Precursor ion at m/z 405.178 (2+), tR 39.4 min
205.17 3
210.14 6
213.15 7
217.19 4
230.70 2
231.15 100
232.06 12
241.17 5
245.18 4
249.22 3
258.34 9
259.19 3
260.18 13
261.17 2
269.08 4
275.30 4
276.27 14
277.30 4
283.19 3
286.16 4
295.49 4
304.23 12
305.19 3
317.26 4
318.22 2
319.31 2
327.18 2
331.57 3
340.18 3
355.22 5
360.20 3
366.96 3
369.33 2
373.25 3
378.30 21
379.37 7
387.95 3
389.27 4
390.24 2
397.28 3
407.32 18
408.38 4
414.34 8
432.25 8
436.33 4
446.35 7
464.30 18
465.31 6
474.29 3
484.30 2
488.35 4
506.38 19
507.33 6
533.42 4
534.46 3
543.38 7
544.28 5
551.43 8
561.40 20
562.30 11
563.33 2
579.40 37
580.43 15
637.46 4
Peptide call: DGMKFPD
Match probability: 95%
PTMs: none | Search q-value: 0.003 | Observed mass: 808.341 Da | Termini: one end was not made by the enzyme
Annotated peaks:
231.15	y2
378.30	y3
506.38	y4
637.46	y5
304.23	b3
432.25	b4
579.40	b5
213.15	y2-H2O
488.35	y4-H2O
286.16	b3-H2O
414.34	b4-H2O
561.40	b5-H2O
276.27	a3
379.37	y3 isotope
507.33	y4 isotope
580.43	b5 isotope

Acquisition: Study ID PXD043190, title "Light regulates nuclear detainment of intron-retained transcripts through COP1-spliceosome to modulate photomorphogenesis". Sample species: Arabidopsis thaliana. Recorded for this sample: genotype: DCS4 overexpression (Flag tag); treatment: immunoprecipitation bait DCS4 (Flag tag). Digestion protease: trypsin. Peptides were fragmented with HCD and the spectra were recorded on Orbitrap Fusion. The fragment scans are low resolution (about ±0.5 m/z).